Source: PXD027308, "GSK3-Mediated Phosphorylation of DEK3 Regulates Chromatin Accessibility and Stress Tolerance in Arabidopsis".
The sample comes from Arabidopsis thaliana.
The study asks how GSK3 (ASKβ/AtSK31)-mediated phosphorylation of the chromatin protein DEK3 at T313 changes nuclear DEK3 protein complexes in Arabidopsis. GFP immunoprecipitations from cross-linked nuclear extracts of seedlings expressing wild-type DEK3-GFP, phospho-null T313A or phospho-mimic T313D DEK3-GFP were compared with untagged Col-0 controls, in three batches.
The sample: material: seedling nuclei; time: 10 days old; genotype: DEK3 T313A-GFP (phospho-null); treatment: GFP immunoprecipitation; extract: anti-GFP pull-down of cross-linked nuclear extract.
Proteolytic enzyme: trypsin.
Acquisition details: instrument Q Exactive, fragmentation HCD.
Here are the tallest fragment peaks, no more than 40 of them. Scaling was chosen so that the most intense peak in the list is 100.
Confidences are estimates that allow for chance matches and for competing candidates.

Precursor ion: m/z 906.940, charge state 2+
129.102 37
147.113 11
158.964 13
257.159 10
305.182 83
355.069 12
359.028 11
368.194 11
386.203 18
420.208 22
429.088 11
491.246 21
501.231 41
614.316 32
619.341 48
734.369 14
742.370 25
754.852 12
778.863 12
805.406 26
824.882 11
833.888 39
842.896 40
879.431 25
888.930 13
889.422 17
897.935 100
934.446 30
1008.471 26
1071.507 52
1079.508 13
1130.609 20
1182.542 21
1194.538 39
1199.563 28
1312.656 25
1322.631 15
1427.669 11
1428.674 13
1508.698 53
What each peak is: 129.102 y1-H2O; 147.113 y1; 257.159 b3; 305.182 y3; 368.194 b4-H2O; 386.203 b4; 420.208 y4; 491.246 y5; 501.231 b5; 614.316 b6; 619.341 y6; 734.369 y7; 742.370 b7; 754.852 b14++; 778.863 y14++; 805.406 y8; 824.882 b16-H2O++; 833.888 b16++; 879.431 b8; 897.935 parent-H2O++; 934.446 y9; 1008.471 b9; 1071.507 y10; 1079.508 b10; 1182.542 y11-NH3; 1194.538 b11; 1199.563 y11; 1312.656 y12; 1322.631 b12; 1427.669 y13; 1428.674 y13 isotope; 1508.698 b14
Hits:
#1 AGKEDIQHEADKAN(deam)GTK (confident, 99%)
Mods: deamidation on N14
Chemical formula: C74H121N23O30
Calculated mass: 1811.8650 Da
Share of listed intensity explained: 87%
Order not fixed by the main ion series: A1-K3, G15-T16